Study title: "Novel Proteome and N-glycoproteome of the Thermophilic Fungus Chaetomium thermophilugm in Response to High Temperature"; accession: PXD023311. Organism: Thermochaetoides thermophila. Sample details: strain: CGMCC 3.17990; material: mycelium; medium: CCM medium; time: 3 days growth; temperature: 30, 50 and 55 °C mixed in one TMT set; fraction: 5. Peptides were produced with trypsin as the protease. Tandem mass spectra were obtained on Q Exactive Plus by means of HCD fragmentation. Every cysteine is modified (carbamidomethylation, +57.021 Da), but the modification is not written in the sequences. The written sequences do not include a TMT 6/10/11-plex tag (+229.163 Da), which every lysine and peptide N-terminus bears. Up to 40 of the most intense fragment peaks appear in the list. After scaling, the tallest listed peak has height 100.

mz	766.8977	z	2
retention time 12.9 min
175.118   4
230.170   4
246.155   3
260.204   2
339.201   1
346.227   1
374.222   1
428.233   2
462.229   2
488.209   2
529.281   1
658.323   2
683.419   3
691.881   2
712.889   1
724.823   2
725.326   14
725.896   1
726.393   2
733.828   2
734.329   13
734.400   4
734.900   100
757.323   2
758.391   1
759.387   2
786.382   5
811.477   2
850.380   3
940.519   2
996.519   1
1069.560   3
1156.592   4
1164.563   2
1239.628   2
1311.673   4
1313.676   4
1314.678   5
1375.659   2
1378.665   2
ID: M(ox)SEEQPLQVAR 90%
Elemental formula: C61[13C]4H110N17[15N]O22S; Matched intensity: 65%; Cleavages seen: 7 of 10; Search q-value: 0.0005; Organism: Chaetomium thermophilum; Observed mass: 1531.781 Da
Fragment matches: y_1 = 175.118, tag ion = 230.170, y_2 = 246.155, b_3-64 = 529.281, b_4-64 = 658.323, y_6 = 683.419, prec-64^2 = 734.900, prec-17^2 = 758.391, b_5-64 = 786.382, y_7 = 811.477, b_5 = 850.380, y_8 = 940.519, b_7-64 = 996.519, y_9 = 1069.560, y_10 = 1156.592